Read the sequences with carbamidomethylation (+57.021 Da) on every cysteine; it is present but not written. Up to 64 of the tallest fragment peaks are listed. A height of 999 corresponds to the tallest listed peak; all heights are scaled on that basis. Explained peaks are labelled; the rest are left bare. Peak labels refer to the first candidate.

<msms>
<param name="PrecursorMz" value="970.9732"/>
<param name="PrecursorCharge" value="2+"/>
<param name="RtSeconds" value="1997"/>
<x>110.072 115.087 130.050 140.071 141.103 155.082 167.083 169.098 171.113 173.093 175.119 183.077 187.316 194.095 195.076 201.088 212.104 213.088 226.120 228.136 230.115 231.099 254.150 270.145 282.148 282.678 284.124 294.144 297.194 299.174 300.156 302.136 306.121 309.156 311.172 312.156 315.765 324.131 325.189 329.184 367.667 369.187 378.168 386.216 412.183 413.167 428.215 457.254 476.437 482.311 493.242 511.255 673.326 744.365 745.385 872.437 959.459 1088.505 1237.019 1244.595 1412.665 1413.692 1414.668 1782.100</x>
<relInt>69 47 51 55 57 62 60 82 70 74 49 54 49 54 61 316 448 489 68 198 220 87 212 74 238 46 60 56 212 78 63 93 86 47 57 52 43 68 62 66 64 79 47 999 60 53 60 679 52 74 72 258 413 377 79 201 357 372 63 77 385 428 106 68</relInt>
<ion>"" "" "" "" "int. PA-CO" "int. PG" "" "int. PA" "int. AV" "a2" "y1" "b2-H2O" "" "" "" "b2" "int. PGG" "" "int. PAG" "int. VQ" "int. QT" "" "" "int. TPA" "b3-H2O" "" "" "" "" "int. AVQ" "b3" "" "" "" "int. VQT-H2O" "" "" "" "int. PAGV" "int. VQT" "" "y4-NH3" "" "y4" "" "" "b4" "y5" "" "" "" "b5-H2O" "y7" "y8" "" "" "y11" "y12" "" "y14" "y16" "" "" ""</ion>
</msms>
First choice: EAVQTPAGVESGAASEAPGGR - 99%
Modified residues: none; Monoisotopic mass: 1939.9235 Da; Mass error: +4.3 ppm; Backbone bonds with an ion: 12 of 20; Observed mass: 1939.932 Da; Stretches of unproven order: E1-A2, P6-A7, G8-V9, S11-A13, S15-E16, P18-G20

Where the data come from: Organism(s): Homo sapiens. Fragmentation: HCD.